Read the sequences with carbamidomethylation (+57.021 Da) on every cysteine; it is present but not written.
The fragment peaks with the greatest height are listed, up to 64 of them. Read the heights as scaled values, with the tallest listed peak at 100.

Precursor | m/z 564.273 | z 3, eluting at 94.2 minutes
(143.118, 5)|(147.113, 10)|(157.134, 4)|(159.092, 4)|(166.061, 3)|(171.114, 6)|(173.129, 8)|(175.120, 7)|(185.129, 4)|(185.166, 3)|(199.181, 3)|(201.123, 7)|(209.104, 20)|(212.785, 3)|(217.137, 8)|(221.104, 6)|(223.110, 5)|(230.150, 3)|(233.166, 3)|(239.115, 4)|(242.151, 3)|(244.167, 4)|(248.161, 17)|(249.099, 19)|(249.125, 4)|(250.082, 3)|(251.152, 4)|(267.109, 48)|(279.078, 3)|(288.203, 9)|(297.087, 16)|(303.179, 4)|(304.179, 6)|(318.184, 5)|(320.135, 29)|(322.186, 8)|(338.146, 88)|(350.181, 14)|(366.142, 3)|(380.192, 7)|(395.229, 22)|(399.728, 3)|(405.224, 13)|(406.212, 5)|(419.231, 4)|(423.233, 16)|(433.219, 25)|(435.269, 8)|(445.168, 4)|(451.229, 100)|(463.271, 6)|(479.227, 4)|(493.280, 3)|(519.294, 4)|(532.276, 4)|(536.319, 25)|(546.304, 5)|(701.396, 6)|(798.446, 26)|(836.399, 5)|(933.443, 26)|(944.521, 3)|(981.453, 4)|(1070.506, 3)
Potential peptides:
1) LSLCFHPPGYSEQR	more likely than not
Observed mass: 1689.797 Da
Labelled peaks: 173.129 (a2), 175.120 (y1), 201.123 (b2), 303.179 (y2), 836.399 (y7), 933.443 (y8), 1070.506 (y9)

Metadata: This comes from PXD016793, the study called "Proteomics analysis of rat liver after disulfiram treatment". Sampled organism(s): Rattus norvegicus. Peptides were generated by digestion with trypsin. Mass spectrometer: Q Exactive. Fragmentation method: HCD.